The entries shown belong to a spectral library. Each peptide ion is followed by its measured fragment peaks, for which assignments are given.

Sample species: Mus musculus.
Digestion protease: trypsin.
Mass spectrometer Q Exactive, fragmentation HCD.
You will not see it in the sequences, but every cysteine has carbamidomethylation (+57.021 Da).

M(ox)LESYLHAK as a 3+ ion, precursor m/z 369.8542
83.061 ... 3
84.042 ... 2
84.045 ... 23 "E-H2O immonium"
84.081 ... 46 "K-NH3 immonium"
85.040 ... 3
86.097 ... 100 "L/I immonium"
87.055 ... 2
91.054 ... 2
101.071 ... 2
101.107 ... 2 "K immonium"
102.055 ... 20 "E immonium"
104.107 ... 9
110.071 ... 75 "H immonium"
113.107 ... 5
114.091 ... 9
119.049 ... 2
120.080 ... 9
124.112 ... 3
126.054 ... 3
129.102 ... 31 "y(1)-H2O"
130.032 ... 3
130.086 ... 15 "y(1)-NH3"
136.075 ... 70 "Y immonium"
141.102 ... 17
147.112 ... 19 "y(1)"
148.042 ... 2
150.091 ... 6
166.061 ... 3
169.133 ... 28
171.076 ... 5
175.118 ... 6
178.107 ... 9 "y(3)^2+"
181.108 ... 11 "internal HA-CO"
189.087 ... 2
197.128 ... 4 "b(2)-CH4SO"
197.607 ... 3
198.111 ... 3
199.071 ... 5
200.139 ... 4 "y(2)-H2O"
201.123 ... 4 "y(2)-NH3"
205.097 ... 2
205.173 ... 11
205.185 ... 13
207.112 ... 2
209.103 ... 37 "internal HA"
215.138 ... 7 "internal LE-CO"
218.149 ... 30 "y(2)"
223.107 ... 12 "internal SY-CO"
223.154 ... 4 "internal LH-CO"
227.066 ... 2
227.113 ... 8
233.131 ... 18 "a(2)"
234.123 ... 2
234.649 ... 3 "y(4)^2+"
237.098 ... 2
243.133 ... 2 "internal LE"
251.102 ... 4 "internal SY"
251.149 ... 17 "internal LH"
253.117 ... 3
261.126 ... 4 "b(2)"
272.170 ... 2
298.175 ... 3
302.871 ... 4
312.154 ... 4
316.180 ... 3 "y(5)^2+"
319.187 ... 3
322.187 ... 9 "internal LHA"
324.171 ... 6
325.810 ... 3
326.171 ... 8 "b(3)-CH4SO"
337.197 ... 7 "y(3)-H2O"
340.150 ... 7
348.521 ... 5 "parent-CH4SO^3+"
355.208 ... 48 "y(3)"
355.684 ... 2
359.696 ... 3 "y(6)^2+"
362.134 ... 2
390.168 ... 3 "b(3)"
395.191 ... 3
413.202 ... 14 "b(4)-CH4SO"
415.214 ... 7 "y(7)-H2O^2+"
457.207 ... 2
460.173 ... 2
468.292 ... 19 "y(4)"
475.217 ... 5
485.201 ... 3
501.243 ... 4 "internal SYLH"
503.213 ... 9
548.270 ... 3
558.254 ... 4
572.282 ... 2
576.265 ... 11 "b(5)-CH4SO"
612.273 ... 3
631.353 ... 7 "y(5)"
640.269 ... 2
689.347 ... 3 "b(6)-CH4SO"
718.385 ... 9 "y(6)"
728.370 ... 2
847.425 ... 4 "y(7)"
857.414 ... 11
Match confidence: 99%

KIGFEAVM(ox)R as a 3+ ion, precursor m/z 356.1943
84.045 ... 58 "E-H2O immonium"
84.081 ... 100 "K-NH3 immonium"
86.060 ... 9
86.096 ... 77 "L/I immonium"
101.071 ... 7
101.107 ... 6 "a(1)"
102.055 ... 53 "E immonium"
107.049 ... 3
110.071 ... 10
112.087 ... 6 "R-NH3 immonium"
115.086 ... 6
116.070 ... 4
120.080 ... 60 "F immonium"
128.106 ... 7
129.065 ... 3
129.096 ... 3
129.102 ... 63
130.049 ... 12
130.086 ... 12
136.075 ... 10
141.101 ... 8 "b(3)-H2O^2+"
143.117 ... 15
146.059 ... 3
147.112 ... 22
149.023 ... 4
155.081 ... 5
155.117 ... 6
156.138 ... 4
157.133 ... 4
158.092 ... 8 "y(1)-NH3"
171.112 ... 6
173.092 ... 3
174.055 ... 4
175.118 ... 41 "y(1)"
177.101 ... 14
183.112 ... 5
183.149 ... 8
197.128 ... 3
197.164 ... 6
198.639 ... 3
199.071 ... 4
199.143 ... 17
199.180 ... 7
205.096 ... 9
211.114 ... 8 "y(3)^2+"
211.143 ... 10
213.123 ... 5
214.190 ... 5 "a(2)"
217.081 ... 6
224.175 ... 5 "b(2)-H2O"
225.159 ... 4 "b(2)-NH3"
227.175 ... 4
231.132 ... 5
231.148 ... 9
241.128 ... 10
242.185 ... 5 "b(2)"
244.165 ... 25
253.092 ... 3
255.145 ... 3
258.155 ... 47 "y(2)-CH4SO"
260.196 ... 3
270.150 ... 5
272.171 ... 4
288.849 ... 5
299.206 ... 10 "b(3)"
302.875 ... 8
305.127 ... 4 "y(2)-NH3"
315.848 ... 3
322.153 ... 43 "y(2)"
325.223 ... 3
332.838 ... 3
333.858 ... 7
333.943 ... 3
334.138 ... 4 "internal GFE"
337.879 ... 11
348.165 ... 7
365.193 ... 9
384.224 ... 4
403.145 ... 4
418.280 ... 11 "a(4)"
421.222 ... 28 "y(3)"
428.260 ... 43 "b(4)-H2O"
446.274 ... 21 "b(4)"
468.291 ... 3
470.333 ... 13
476.224 ... 6
485.308 ... 3
486.302 ... 15
492.258 ... 19 "y(4)"
493.251 ... 9
539.292 ... 12
547.322 ... 6 "a(5)"
557.303 ... 5 "b(5)-H2O"
564.288 ... 7
565.282 ... 5
575.317 ... 8 "b(5)"
603.288 ... 3 "y(5)-H2O"
618.360 ... 3 "a(6)"
646.353 ... 4 "b(6)"
687.634 ... 3
Match confidence: 99%